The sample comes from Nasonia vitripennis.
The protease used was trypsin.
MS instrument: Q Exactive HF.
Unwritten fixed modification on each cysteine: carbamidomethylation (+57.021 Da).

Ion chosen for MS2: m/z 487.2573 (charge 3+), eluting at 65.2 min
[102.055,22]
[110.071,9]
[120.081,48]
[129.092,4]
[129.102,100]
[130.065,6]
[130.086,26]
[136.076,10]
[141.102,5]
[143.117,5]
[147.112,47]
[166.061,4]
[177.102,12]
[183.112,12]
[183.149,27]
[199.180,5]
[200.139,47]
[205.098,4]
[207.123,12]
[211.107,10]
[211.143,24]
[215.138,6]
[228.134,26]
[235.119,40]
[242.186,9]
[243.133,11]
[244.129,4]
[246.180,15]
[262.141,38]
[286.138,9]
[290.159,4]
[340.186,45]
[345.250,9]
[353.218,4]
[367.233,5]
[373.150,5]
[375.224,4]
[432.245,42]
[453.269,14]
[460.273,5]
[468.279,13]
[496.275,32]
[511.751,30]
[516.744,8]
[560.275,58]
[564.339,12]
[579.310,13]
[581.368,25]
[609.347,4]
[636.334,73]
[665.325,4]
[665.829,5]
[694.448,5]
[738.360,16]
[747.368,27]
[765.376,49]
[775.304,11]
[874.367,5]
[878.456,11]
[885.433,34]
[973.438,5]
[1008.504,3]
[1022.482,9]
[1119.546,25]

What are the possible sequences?
INIPHFYDDVVK (0.99)

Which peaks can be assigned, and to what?
y1+ 147.112, y2+ 246.180, y3+ 345.250, y4+ 460.273, y6+ 738.360, y7+ 885.433, y8+ 1022.482, y8++ 511.751, y9+ 1119.546, y9++ 560.275, b2+ 228.134, y1-H2O+ 129.102, y1-NH3+ 130.086, y11-NH3++ 665.325, b2-NH3+ 211.107, a2+ 200.139, internal-PHFYDD 775.304, imm(H) 110.071, imm(F) 120.081, imm(Y) 136.076, y11-NH3++ iso1 665.829
Apparently also in the isolation window: IKPLEIEGFGIDK, charge 3, m/z 486.94; its peaks: b2+ 242.186, y2+ 262.141, y3+ 375.224, y4+ 432.245, y5+ 579.310, b5+ 581.368, y6+ 636.334, b6+ 694.448, y7+ 765.376, y8+ 878.456